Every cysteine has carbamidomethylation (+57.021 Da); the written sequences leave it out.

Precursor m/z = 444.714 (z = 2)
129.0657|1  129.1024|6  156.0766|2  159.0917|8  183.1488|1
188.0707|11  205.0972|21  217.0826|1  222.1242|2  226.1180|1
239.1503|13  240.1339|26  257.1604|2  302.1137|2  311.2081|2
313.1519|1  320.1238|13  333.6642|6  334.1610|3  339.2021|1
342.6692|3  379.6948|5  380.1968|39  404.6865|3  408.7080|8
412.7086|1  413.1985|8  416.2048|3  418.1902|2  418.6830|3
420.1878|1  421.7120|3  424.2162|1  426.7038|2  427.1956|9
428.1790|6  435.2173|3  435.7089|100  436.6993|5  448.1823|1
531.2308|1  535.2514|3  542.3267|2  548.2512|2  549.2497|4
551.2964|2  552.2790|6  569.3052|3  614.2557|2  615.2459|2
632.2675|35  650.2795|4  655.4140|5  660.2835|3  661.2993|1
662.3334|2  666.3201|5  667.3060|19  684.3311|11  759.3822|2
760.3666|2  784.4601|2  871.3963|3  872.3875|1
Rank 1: QKPSQDW - near certain
Modified residues: none | Share of listed intensity explained: 64% | Observed mass: 887.413 Da
Assigned peaks: 205.0972 -> y1 +W, 320.1238 -> y2 +D, 448.1823 -> y3 +Q, 632.2675 -> y5 +PS, 760.3666 -> y6 +K, 257.1604 -> b2 +QK, 569.3052 -> b5 +PSQ, 684.3311 -> b6 +D, 342.6692 -> b6++, 302.1137 -> y2-H2O, 614.2557 -> y5-H2O, 615.2459 -> y5-NH3, 239.1503 -> b2-H2O, 240.1339 -> b2-NH3, 424.2162 -> b4-NH3, 551.2964 -> b5-H2O, 552.2790 -> b5-NH3, 666.3201 -> b6-H2O, 667.3060 -> b6-NH3, 333.6642 -> b6-H2O++, 435.7089 -> prec-H2O++, 313.1519 -> int. PSQ, 428.1790 -> int. PSQD, 159.0917 -> imm W

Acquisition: Experimental condition: run type: standard. Fragment ions were generated by HCD. No biological sample was used; the peptides were synthesised.